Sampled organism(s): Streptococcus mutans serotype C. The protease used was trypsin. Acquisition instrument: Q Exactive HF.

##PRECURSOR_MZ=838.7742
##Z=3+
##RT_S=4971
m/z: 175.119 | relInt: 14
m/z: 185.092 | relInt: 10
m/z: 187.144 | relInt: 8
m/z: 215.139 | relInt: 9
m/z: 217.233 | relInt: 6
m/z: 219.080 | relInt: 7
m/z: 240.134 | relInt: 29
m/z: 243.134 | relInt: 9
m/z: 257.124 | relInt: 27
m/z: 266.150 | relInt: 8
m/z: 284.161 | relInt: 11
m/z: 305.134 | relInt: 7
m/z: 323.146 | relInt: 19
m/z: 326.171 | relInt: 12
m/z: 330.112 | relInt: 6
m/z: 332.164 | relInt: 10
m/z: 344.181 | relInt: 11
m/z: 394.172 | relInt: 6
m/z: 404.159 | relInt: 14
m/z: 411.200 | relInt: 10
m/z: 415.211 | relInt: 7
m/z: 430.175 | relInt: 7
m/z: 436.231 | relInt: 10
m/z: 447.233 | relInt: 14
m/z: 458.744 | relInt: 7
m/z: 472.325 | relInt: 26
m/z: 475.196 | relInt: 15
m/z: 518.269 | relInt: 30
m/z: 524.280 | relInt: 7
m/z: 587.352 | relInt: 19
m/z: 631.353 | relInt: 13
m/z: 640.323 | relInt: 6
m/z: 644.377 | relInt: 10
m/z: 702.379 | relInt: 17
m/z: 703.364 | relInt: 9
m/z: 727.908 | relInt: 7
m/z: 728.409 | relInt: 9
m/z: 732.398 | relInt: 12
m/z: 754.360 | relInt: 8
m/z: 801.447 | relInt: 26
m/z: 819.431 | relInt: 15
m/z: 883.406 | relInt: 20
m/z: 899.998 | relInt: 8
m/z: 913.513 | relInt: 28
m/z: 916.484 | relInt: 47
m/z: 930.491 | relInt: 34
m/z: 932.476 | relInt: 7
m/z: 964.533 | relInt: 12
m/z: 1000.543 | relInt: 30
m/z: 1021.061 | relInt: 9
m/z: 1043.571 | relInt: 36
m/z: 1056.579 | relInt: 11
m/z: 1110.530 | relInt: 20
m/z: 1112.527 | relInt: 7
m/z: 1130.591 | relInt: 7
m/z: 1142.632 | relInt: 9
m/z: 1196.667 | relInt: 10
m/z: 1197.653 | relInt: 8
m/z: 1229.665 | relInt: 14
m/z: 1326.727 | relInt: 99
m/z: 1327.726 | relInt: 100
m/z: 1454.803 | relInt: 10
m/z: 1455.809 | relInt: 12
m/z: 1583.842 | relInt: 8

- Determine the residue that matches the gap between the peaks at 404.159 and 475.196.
  A difference of 71.037 is observed; it matches alanine (A), residue mass 71.037.

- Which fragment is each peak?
  175.119 = y1+; 257.124 = b3+; 266.150 = internal-PSV-H2O; 284.161 = internal-PSV; 326.171 = internal-IET-H2O; 332.164 = internal-M[+15.9949]AI; 344.181 = internal-IET; 404.159 = b4+; 411.200 = b5-CH4SO+; 472.325 = y4+; 475.196 = b5+; 524.280 = b6-CH4SO+; 587.352 = y5+; 702.379 = y6+; 727.908 = y13++; 728.409 = y13++ iso1; 801.447 = y7+; 930.491 = y8+; 1043.571 = y9+; 1142.632 = y10+; 1229.665 = y11+; 1326.727 = y12+; 1327.726 = y12+ iso1; 1454.803 = y13+; 1455.809 = y13+ iso1; 1583.842 = y14+

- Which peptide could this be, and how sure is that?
  AGQM[+15.9949]AIETIEKPSVIEVDDAIIR
Probability: 0.99
Another precursor seems to contribute: NAHIGFNEPGTAFSSQTHLVDLTPSTIAANSR (4+), giving 323.146 = b3+; 436.231 = b4+; 447.233 = y4+; 518.269 = y5+; 631.353 = y6+; 640.323 = b6+; 732.398 = y7+; 754.360 = b7+; 819.431 = y8+; 883.406 = b8+; 916.484 = y9+